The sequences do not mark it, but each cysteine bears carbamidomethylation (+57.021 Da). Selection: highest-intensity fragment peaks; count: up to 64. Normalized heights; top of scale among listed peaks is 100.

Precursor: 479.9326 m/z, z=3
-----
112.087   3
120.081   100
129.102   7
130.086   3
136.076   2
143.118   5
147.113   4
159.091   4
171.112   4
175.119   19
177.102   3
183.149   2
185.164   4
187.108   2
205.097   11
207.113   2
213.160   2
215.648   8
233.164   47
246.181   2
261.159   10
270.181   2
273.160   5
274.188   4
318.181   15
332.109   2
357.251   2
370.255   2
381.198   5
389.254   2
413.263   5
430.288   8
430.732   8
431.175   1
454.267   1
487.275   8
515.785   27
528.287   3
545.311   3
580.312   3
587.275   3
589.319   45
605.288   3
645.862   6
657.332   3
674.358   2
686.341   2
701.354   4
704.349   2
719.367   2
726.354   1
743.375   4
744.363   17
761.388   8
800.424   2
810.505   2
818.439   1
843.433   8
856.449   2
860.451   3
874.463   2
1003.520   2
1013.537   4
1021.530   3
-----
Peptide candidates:
  FLFGLVSEDVRR (99%)
Calculated monoisotopic mass: 1436.7776 Da
Ions assigned: 112.087: R-NH3 immonium; 120.081: F immonium; 143.118: GL-CO internal; 171.112: GL internal; 175.119: y1; 177.102: FG-CO internal; 185.164: LV-CO internal; 187.108: VS internal; 205.097: FG internal; 213.160: LV internal; 215.648: y3++; 233.164: a2; 261.159: b2; 270.181: GLV internal; 273.160: y4++; 318.181: LFG internal; 332.109: SED internal; 381.198: y6++; 413.263: y3-NH3; 430.288: y3; 430.732: y7++; 431.175: VSED internal; 487.275: y8++; 515.785: y9++; 528.287: y4-NH3; 545.311: y4; 580.312: y10-H2O++; 589.319: y10++; 645.862: y11++; 657.332: y5-NH3; 674.358: y5; 743.375: y6-H2O; 744.363: y6-NH3; 761.388: y6; 843.433: y7-NH3; 860.451: y7; 1013.537: y9-NH3

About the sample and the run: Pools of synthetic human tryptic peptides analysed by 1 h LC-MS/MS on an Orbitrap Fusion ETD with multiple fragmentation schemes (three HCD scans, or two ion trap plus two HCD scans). Sample conditions: run type: standard. These are HCD spectra. These are synthetic peptides, not a digest.